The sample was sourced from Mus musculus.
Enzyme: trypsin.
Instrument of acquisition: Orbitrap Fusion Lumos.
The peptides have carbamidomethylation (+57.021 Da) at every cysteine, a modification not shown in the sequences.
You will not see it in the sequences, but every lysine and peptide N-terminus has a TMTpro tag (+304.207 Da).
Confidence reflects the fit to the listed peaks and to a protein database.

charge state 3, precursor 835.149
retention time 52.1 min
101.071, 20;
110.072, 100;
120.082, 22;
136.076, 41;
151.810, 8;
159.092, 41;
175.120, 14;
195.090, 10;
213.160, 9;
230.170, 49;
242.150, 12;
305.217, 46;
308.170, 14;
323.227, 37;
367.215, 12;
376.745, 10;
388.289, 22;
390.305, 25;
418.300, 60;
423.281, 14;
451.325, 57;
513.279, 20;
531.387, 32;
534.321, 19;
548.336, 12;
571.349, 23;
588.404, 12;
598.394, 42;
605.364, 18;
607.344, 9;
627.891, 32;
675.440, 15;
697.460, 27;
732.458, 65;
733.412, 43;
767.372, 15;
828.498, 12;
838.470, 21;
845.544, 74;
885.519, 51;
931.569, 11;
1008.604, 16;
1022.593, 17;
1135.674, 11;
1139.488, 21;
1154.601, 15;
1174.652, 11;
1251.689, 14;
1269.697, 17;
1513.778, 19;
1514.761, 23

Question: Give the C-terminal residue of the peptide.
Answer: K, lysine.

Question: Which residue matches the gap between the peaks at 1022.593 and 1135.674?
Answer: The step is 113.081; leucine or isoleucine (L/I) has residue mass 113.084 and matches it.

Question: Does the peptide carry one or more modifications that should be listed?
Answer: No modification to report.

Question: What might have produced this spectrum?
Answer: ILGSGIYSSSVLHGMVFK
Chance of being right: 0.99

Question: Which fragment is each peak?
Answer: 110.072 imm(H) | 120.082 imm(F) | 136.076 imm(Y) | 195.090 int HG | 213.160 int VL | 305.217 tag ion | 308.170 int LHG | 390.305 a1 | 418.300 b1 | 451.325 y1 | 531.387 b2 | 588.404 b3 | 598.394 y2 | 675.440 b4 | 697.460 y3 | 732.458 b5 | 828.498 y4 | 838.470 b14^2 | 845.544 b6 | 885.519 y5 | 1008.604 b7 | 1022.593 y6 | 1135.674 y7 | 1251.689 b10-H2O | 1269.697 b10

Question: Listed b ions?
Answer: b1, b2, b3, b4, b5, b6, b7, b10 and b14.

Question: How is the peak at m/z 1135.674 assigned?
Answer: Ion y7 is the peak at m/z 1135.674: the last 7 residues (LHGMVFK), charge 1+.